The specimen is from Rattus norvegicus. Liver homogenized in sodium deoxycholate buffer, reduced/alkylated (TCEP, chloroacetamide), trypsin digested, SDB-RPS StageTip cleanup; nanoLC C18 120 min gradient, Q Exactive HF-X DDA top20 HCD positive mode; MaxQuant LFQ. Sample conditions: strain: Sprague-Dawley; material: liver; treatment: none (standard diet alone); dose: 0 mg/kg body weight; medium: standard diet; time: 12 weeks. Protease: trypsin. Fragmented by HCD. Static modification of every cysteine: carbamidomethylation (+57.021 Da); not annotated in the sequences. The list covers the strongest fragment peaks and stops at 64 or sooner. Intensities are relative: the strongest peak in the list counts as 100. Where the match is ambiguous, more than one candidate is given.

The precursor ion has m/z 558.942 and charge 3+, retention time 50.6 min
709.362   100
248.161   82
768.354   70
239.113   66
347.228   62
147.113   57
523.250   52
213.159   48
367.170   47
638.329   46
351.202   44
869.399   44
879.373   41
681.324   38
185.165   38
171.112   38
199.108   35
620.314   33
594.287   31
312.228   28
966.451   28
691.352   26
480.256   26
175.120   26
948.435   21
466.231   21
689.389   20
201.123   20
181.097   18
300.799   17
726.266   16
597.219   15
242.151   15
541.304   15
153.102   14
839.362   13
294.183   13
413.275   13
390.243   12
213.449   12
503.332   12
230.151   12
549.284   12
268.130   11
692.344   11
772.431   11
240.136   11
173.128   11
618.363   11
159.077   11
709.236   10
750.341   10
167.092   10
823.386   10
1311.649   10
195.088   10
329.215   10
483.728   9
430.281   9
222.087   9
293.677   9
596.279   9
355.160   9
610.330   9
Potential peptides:
#1 THQISAAPTSSAGDGFK [99%]
Mods: none
Neutral mass: 1673.804 Da
Residues the ladder does not order: T1-H2, S5-A6
Peak identities: y1 147.113; y2 294.183; y3 351.202; y4 466.231; y5 523.250; y6 594.287; y7 681.324; y8 768.354; y9 869.399; y10 966.451; y10++ 483.728; b2 239.113; b3 367.170; b4 480.256; b6 638.329; b7 709.362; y8-H2O 750.341; y10-H2O 948.435; b6-H2O 620.314; b7-H2O 691.352; a6 610.330; internal SA 159.077; internal PT-CO 171.112; internal IS-CO 173.128; internal PT-H2O 181.097; internal PT 199.108; internal IS 201.123; internal AAP 240.136; internal QI 242.151